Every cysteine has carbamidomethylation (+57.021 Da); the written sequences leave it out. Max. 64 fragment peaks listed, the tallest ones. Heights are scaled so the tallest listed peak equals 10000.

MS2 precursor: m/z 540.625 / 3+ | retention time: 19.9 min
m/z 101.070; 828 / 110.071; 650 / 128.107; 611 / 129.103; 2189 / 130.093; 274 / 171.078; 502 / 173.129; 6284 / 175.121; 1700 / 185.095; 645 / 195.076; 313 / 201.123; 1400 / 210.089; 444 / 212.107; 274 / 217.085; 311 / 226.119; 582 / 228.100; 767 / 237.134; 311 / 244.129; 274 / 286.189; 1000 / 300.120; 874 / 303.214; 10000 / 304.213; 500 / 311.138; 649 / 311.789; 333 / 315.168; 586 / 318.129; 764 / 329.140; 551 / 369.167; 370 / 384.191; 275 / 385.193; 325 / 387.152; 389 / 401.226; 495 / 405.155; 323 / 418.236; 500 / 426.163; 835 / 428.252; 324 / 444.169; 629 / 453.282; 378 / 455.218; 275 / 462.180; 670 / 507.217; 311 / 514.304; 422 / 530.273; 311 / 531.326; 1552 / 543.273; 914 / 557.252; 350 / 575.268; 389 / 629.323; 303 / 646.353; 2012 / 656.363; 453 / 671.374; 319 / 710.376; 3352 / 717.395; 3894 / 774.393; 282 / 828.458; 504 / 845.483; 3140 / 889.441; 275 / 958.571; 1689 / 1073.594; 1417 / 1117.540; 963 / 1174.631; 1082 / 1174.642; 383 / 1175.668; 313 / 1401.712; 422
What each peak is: y1 +R at 175.121; y2 +K at 303.214; y3 +D at 418.236; y4 +I at 531.326; y5 +D at 646.353; y6 +A at 717.395; y7 +K at 845.483; y8 +I at 958.571; y9 +D at 1073.594; y10 +T at 1174.642; y13++ +GST at 710.376; b2 +TV at 201.123; y2-NH3 at 286.189; y4-NH3 at 514.304; y5-NH3 at 629.323; y5-NH3++ at 315.168; y7-NH3 at 828.458; a2 at 173.129; int(DK) at 244.129; int(TTD-H2O) at 300.120; int(TTD) at 318.129; int(DIKA) at 428.252
Assignment: TVGSTTDIKADIDKR
Estimated probability: 99%
Matched intensity: 66%
Backbone bonds with an ion: 11 of 14
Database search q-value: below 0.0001
Protein: Lysosome-associated membrane glycoprotein 1 (LAMP1, G1TRZ2)
Protein's organism: Oryctolagus cuniculus

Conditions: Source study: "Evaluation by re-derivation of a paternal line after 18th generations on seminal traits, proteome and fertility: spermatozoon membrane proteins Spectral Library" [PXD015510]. The sample material stems from Oryctolagus cuniculus cuniculus. Pooled sperm membrane protein extracts resolved by 1D SDS-PAGE, 5 gel slices in-gel trypsin digested; nanoLC C18 30-min gradient on TripleTOF 5600, data-dependent acquisition for SWATH spectral library. The sample: strain: paternal line R; material: spermatozoa. Enzymatic digestion was performed using trypsin. The instrument was TripleTOF 5600.